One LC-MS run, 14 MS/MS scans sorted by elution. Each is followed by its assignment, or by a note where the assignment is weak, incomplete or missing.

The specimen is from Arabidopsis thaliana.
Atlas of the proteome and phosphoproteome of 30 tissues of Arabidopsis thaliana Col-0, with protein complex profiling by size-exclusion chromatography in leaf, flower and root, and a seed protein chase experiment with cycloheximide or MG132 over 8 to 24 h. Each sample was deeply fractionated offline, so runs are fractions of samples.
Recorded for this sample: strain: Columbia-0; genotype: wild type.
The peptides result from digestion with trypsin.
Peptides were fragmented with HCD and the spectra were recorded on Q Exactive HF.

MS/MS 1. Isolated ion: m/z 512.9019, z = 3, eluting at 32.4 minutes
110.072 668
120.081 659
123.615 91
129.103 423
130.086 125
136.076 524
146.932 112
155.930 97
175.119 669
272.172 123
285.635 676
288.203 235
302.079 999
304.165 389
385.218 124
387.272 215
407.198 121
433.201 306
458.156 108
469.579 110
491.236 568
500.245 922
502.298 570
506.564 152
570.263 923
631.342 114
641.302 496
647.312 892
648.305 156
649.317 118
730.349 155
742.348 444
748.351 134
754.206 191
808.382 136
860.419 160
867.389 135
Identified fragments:
110.07 immonium H
120.08 immonium F
175.12 y1
285.64 y4^2
304.17 y2
385.22 b3
433.20 y3
491.24 p-CH4SO^3
500.25 b4
506.56 p-H2O^3
570.26 y4
641.30 y5
647.31 b5
730.35 b6-CH4SO
742.35 y6
Best candidate: RIDDFM(ox)TAHEER with an M+1 precursor
Posterior probability: 99%
Calculated mass: 1534.6834 Da

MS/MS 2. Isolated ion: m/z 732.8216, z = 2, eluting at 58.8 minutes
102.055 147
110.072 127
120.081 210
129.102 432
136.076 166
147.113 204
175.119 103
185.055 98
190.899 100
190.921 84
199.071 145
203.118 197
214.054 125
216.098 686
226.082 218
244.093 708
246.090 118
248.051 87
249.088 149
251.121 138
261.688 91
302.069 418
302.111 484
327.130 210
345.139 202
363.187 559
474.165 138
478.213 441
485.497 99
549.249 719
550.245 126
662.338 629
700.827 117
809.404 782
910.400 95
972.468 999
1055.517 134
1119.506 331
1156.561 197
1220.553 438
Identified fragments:
102.06 immonium E
120.08 immonium F
129.10 y1-H2O
136.08 immonium Y
147.11 y1
216.10 a2
226.08 b2-H2O
244.09 b2
327.13 b3-H2O
345.14 b3
363.19 y3
474.17 b4-H2O
478.21 y4
549.25 y5
662.34 y6
809.40 y7
972.47 y8
1119.51 y9
1156.56 y10-CH4SO
1220.55 y10
Best candidate: NETM(ox)YFIADSEK with an M+1 precursor
Posterior probability: 99%
Calculated mass: 1462.6286 Da

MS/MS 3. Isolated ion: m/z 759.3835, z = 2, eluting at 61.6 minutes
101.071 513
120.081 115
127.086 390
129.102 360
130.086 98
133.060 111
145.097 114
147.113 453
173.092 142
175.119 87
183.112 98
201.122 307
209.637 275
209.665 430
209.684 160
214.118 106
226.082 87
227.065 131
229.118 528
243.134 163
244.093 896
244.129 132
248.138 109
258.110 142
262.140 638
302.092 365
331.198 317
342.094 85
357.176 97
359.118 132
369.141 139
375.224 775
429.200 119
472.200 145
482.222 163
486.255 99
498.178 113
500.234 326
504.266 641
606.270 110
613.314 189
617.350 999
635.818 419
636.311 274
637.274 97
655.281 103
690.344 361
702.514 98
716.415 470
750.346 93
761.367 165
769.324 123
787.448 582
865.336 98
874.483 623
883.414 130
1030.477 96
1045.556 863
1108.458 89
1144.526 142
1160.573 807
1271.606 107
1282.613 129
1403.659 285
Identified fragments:
101.07 immonium Q
129.10 y1-H2O
130.09 y1-NH3
147.11 y1
201.12 a2
229.12 b2
243.13 int LE
244.09 int DQ
244.13 y2-H2O
262.14 y2
357.18 b3
359.12 int DQD
375.22 y3
472.20 b4
486.26 y4-H2O
504.27 y4
617.35 y5
635.82 y12-H2O^2
636.31 y12-NH3^2
716.42 y6
787.45 y7
874.48 y8
1045.56 y10
1160.57 y11
1271.61 y12-NH3
1403.66 y13
Best candidate: IDQDGNSAVLELDK with an M+1 precursor
Posterior probability: 99%
Calculated mass: 1515.7417 Da

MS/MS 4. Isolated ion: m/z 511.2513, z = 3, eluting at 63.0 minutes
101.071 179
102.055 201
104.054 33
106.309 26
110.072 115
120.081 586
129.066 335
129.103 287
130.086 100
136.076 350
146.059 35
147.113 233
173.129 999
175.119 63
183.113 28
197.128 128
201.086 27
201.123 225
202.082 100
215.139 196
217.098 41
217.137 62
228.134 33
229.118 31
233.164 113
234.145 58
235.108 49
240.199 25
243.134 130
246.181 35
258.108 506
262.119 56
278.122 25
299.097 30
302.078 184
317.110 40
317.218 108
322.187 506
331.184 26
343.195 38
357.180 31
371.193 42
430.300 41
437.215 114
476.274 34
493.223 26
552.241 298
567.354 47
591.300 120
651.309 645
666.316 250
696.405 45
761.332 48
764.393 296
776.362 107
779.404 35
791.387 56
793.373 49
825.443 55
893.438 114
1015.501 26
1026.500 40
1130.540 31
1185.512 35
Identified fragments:
102.06 immonium E
110.07 immonium H
129.10 y1-H2O
130.09 y1-NH3
147.11 y1
173.13 a2
183.11 b2-H2O
201.12 b2
246.18 y2
299.10 int SND-H2O
317.11 int SND
317.22 y3
322.19 int HLA
430.30 y4
567.35 y5
666.32 y11^2
696.41 y6
825.44 y7
1015.50 y8
1130.54 y9
Best candidate: SLSNDW(kyn)EEHLAVK
Posterior probability: 90%
Calculated mass: 1530.7314 Da

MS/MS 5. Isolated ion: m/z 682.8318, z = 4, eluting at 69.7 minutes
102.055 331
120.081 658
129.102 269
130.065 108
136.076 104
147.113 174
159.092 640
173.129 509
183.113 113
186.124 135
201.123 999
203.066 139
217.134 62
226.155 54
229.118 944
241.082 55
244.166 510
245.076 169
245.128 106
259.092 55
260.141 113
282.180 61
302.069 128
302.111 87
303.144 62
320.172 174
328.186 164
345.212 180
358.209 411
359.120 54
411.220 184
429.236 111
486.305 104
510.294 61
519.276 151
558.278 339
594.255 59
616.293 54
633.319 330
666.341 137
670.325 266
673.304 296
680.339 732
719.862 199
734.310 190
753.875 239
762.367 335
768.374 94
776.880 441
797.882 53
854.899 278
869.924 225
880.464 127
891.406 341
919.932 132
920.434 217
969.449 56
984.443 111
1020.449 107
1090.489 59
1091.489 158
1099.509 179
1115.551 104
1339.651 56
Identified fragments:
102.06 immonium E
129.10 y1-H2O
147.11 y1
159.09 immonium W
201.12 a2
226.16 int KP
229.12 b2
328.19 b3
358.21 y3
359.12 int DGGE
411.22 b4-H2O
429.24 b4
486.31 y4
510.29 b5-H2O
670.33 y11^2
719.86 y12^2
768.37 y13-NH3^2
776.88 y13^2
869.92 y14^2
880.46 y7
920.43 y15^2
969.45 b10-H2O
1090.49 y19-H2O^2
1099.51 y19^2
1339.65 y11
Best candidate: VEVTVDGGETWNVC(cam)ALDHQEKPNK with an M+3 precursor
Posterior probability: 98%
Calculated mass: 2724.2813 Da

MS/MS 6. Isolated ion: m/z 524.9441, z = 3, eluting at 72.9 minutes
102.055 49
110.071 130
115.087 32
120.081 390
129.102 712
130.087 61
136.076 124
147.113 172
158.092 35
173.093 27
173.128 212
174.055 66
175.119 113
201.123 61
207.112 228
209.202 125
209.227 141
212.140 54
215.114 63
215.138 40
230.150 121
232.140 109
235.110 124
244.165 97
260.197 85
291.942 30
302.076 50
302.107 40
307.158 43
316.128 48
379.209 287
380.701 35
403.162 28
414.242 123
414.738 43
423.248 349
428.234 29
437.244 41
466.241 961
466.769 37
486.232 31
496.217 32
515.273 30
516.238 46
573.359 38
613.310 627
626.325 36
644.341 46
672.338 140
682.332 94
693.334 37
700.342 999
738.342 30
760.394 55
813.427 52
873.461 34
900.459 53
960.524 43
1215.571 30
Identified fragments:
120.08 immonium F
158.09 y1-NH3
173.13 int SL-CO
175.12 y1
201.12 int SL
212.14 b2-H2O
215.11 y2-NH3
230.15 b2
232.14 y2
307.16 y5^2
316.13 int PW(diox)
379.21 y3
380.70 b6^2
403.16 int PW(diox)S
428.23 b7-H2O^2
437.24 b7^2
466.24 y4
613.31 y5
672.34 y11^2
682.33 y6-H2O
700.34 y6
760.39 b6
813.43 y7
900.46 y8
960.52 b8
1215.57 y10
Best candidate: TKKPW(diox)SLSFSFGR
Posterior probability: 85%
Calculated mass: 1571.8096 Da

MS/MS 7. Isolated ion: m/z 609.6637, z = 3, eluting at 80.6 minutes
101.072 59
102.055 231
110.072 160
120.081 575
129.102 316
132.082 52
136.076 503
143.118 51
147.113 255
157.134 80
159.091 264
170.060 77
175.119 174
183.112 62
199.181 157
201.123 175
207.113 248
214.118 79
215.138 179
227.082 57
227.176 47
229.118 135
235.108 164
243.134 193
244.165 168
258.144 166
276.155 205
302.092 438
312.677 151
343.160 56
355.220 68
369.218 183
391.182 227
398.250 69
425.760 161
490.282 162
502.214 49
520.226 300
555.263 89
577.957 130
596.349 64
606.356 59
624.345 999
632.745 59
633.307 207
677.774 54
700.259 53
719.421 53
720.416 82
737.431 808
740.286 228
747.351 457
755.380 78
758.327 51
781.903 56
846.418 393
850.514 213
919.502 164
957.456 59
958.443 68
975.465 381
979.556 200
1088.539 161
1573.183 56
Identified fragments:
101.07 a1
102.06 immonium E
129.10 y1-H2O
147.11 y1
199.18 int IL-CO
201.12 int EV-CO
214.12 int VN
215.14 int EI-CO
227.18 int IL
229.12 int EV
243.13 int EI
258.14 y2-H2O
276.16 y2
312.68 b5^2
343.16 int EVN
369.22 b6^2
391.18 y3
398.25 b3
425.76 b7^2
490.28 b8^2
502.21 y4-H2O
520.23 y4
596.35 a5
624.35 b5
633.31 y5
719.42 b6-H2O
737.43 b6
747.35 y6
846.42 y7
850.51 b7
957.46 y8-H2O
958.44 y8-NH3
975.47 y8
979.56 b8
1088.54 y9
Best candidate: QRIPEILEVNIEDEK with an M+2 precursor
Posterior probability: 99%
Calculated mass: 1823.9629 Da
Organism: Arabidopsis thaliana

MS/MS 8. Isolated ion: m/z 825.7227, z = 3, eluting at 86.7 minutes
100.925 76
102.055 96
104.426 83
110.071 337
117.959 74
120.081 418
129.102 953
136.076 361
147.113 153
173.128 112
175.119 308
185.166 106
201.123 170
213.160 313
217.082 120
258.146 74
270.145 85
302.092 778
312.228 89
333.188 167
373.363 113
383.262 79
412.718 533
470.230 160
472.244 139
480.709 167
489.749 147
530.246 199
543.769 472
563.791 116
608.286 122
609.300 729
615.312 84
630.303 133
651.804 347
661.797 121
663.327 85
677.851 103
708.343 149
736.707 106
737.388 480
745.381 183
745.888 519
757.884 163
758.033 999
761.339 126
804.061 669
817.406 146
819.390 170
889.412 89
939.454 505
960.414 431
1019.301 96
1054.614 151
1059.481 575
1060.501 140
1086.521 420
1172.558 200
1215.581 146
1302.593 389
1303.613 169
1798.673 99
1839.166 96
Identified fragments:
102.06 immonium E
120.08 immonium F
173.13 int LS-CO
175.12 y1
185.17 int VL-CO
201.12 int LS
213.16 int VL
217.08 int SE
333.19 y3
412.72 y7^2
470.23 y8^2
472.24 b4
480.71 b8^2
530.25 b9^2
543.77 y9^2
608.29 y10^2
609.30 y5
630.30 b11^2
651.80 y11^2
708.34 y12^2
737.39 y6
757.88 y13^2
758.03 y19^3
804.06 p-CH4SO^3
819.39 p-H2O^3
939.45 y8
960.41 b8
1059.48 b9
1086.52 y9
1172.56 b10
1215.58 y10
1302.59 y11
Best candidate: SDLRPM(ox)EDVLSEFDSKFESAR with an M+1 precursor
Posterior probability: 98%
Calculated mass: 2473.1431 Da

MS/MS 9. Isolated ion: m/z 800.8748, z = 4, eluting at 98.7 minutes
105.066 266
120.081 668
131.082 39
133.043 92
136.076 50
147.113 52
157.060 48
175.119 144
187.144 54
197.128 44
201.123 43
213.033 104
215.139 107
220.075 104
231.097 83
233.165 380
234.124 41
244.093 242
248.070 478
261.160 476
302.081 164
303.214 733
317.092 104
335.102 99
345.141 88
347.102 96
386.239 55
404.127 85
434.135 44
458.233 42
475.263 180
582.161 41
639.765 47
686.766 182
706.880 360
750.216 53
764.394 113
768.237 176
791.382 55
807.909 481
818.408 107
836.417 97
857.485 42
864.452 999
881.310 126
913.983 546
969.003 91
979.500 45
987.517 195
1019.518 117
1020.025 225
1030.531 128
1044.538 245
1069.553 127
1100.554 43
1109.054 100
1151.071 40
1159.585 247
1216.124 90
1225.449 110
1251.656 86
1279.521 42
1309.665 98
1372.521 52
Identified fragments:
120.08 immonium F
133.04 immonium C(cam)
175.12 y1
187.14 int IT-CO
197.13 int IT-H2O
201.12 int LS
215.14 int IT
220.08 a2
231.10 int TE
244.09 int EN
248.07 b2
303.21 y2
317.09 b3-H2O
335.10 b3
345.14 int TEN
347.10 int C(cam)GE
404.13 b4-H2O
434.14 int SC(cam)GE
458.23 y4-NH3
475.26 y4
582.16 b5
706.88 y12^2
750.22 b7-H2O
764.39 y13^2
768.24 b7
807.91 y14^2
818.41 y7
864.45 y15^2
881.31 b8
913.98 y16^2
987.52 y17^2
1044.54 y18^2
1100.55 y19-NH3^2
1109.05 y19^2
1151.07 y20-NH3^2
1159.59 y20^2
1216.12 y21^2
1225.45 b11
1372.52 b12
Best candidate: SC(cam)SSC(cam)GEITENFVLSDLRLPDVEDGDKR with an M+2 precursor
Posterior probability: 50%
Other candidates: SC(cam)SSC(cam)GELTENFVLSDLRLPDVEDGDKR with an M+2 precursor 50%
The I/L forms fit the peaks equally well.

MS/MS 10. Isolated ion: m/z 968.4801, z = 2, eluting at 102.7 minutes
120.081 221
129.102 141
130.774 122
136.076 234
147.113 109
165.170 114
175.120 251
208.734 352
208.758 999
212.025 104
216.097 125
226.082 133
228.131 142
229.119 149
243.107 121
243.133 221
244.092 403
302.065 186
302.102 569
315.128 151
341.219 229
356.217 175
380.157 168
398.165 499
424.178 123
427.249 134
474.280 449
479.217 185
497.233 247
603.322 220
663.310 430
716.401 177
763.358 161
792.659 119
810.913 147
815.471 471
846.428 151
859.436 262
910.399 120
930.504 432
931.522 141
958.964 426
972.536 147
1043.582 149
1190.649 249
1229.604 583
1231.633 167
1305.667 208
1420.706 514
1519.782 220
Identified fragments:
120.08 immonium F
129.10 y1-H2O
147.11 y1
216.10 a2
226.08 b2-H2O
229.12 int ID
243.13 int IE
244.09 b2
315.13 b3
398.17 b4-H2O
474.28 y4
497.23 b5-H2O
603.32 y5
716.40 y6
810.91 y14^2
815.47 y7
846.43 y15^2
930.50 y8
958.96 p-H2O^2
1043.58 y9
1190.65 y10
1305.67 y11
1420.71 y12
1519.78 y13
Best candidate: ENATVDDFIDVIEGNRK with an M+1 precursor
Posterior probability: 99%
Calculated mass: 1933.9381 Da
Organism: Arabidopsis thaliana

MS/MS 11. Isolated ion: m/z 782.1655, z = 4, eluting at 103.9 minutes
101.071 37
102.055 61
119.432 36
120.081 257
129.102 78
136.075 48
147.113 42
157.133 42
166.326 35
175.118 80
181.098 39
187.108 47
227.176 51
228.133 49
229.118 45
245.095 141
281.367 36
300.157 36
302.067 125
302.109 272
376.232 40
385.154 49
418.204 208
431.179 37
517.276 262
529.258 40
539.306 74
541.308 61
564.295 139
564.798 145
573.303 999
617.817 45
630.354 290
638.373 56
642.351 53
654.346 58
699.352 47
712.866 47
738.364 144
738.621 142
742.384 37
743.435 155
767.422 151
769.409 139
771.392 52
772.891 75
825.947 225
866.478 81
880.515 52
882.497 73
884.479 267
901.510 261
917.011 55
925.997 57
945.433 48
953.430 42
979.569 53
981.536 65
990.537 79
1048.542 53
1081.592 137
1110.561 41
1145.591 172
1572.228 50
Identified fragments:
102.06 immonium E
175.12 y1
227.18 int IL
229.12 int VE
245.10 int PM(ox)
300.16 int ADI
418.20 y3
517.28 y4
529.26 b5
564.30 y10-H2O^2
564.80 y10-NH3^2
573.30 y10^2
630.35 y5
642.35 b6
654.35 int PEKADI
712.87 b13^2
743.44 y6
769.41 b14^2
771.39 b7
825.95 b15^2
866.48 b8-H2O
882.50 b16^2
884.48 b8
901.51 y8
917.01 b17-H2O^2
926.00 b17^2
981.54 b9
990.54 b18^2
1048.54 y9
1081.59 y10-CH4SO
1110.56 b10
1145.59 y10
Best candidate: GKVEDIELPEKADILISEPM(ox)GTLLVNER with an M+1 precursor
Posterior probability: 99%
Calculated mass: 3123.6373 Da

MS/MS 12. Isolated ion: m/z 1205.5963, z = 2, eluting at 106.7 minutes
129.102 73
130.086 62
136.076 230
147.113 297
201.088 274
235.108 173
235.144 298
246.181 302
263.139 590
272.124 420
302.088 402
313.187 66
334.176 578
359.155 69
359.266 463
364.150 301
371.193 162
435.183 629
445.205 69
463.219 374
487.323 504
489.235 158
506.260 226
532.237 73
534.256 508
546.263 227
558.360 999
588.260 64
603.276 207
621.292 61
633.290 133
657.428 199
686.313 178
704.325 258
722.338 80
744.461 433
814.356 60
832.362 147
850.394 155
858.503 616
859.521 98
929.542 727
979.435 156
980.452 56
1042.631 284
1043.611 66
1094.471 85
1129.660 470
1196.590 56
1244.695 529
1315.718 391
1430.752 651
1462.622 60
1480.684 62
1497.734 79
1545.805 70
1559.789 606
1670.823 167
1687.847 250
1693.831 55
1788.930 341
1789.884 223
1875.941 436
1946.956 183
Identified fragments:
129.10 y1-H2O
130.09 y1-NH3
136.08 immonium Y
147.11 y1
201.09 int AE
235.11 int YA
235.14 a2
246.18 y2
263.14 b2
272.12 int AEA
313.19 int AQL
334.18 b3
359.16 int TQE
359.27 y3
364.15 int YAE
445.21 b4-H2O
463.22 b4
487.32 y4
506.26 a5
534.26 b5
558.36 y5
603.28 b6-H2O
621.29 b6
657.43 y6
704.33 b7-H2O
722.34 b7
744.46 y7
850.39 b8
858.50 y8
929.54 y9
979.44 b9
1042.63 y10
1094.47 b10
1129.66 y11
1196.59 p-NH3^2
1244.70 y12
1315.72 y13
1430.75 y14
1462.62 b14-H2O
1559.79 y15
1670.82 y16-NH3
1687.85 y16
1875.94 y18
1946.96 y19
Best candidate: VYAEASTQEDADSLANSVAQLVK with an M+1 precursor
Posterior probability: 99%
Calculated mass: 2408.1707 Da

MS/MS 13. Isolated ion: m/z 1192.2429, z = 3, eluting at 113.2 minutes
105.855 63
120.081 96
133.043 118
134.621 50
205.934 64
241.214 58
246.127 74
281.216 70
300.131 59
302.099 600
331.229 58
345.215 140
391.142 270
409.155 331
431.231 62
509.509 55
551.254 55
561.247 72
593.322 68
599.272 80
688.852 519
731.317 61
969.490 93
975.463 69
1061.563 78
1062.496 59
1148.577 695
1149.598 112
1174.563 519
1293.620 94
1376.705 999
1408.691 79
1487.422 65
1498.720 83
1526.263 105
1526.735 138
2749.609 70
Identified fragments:
120.08 immonium F
133.04 immonium C(cam)
302.10 int EGD
345.22 y3
391.14 b3-H2O
409.16 b3
561.25 b5-H2O
688.85 y12^2
969.49 y8
1293.62 b23-H2O^2
1376.71 y12
1526.26 y27^2
Best candidate: FTC(cam)LGPDLFEGDQKPQYTVPPNVWFGSFPTK with an M+2 precursor
Posterior probability: 30%
Other candidates: FTC(cam)LGPDLFEGDQ(deam)KPQYTVPPNVWFGSFPTK with an M+1 precursor 15%; FTC(cam)LGPDLFEGDQKPQ(deam)YTVPPNVWFGSFPTK with an M+1 precursor 15%
Either deamidation, or the instrument picked a heavier isotope.

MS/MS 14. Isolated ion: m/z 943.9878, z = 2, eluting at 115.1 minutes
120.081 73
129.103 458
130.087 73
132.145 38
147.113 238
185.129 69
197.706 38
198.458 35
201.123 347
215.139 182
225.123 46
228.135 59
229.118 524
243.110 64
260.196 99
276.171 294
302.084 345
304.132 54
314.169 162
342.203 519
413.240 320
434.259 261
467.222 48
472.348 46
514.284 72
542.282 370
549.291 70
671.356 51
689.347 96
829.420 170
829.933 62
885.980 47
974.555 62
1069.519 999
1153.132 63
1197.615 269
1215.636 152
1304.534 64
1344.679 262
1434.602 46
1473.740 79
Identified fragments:
120.08 immonium F
129.10 y1-H2O
130.09 y1-NH3
147.11 y1
185.13 int LA
201.12 a2
229.12 b2
260.20 y2
276.17 int FK
314.17 int LAE
342.20 b3
413.24 b4
434.26 y4
514.28 a5
542.28 b5
549.29 y5
689.35 b6
829.42 y14^2
885.98 y15^2
1069.52 y9
1197.62 y10
1344.68 y11
1473.74 y12
Best candidate: DILAEFKPFFEDSSIK with an M+1 precursor
Posterior probability: 99%
Calculated mass: 1884.9509 Da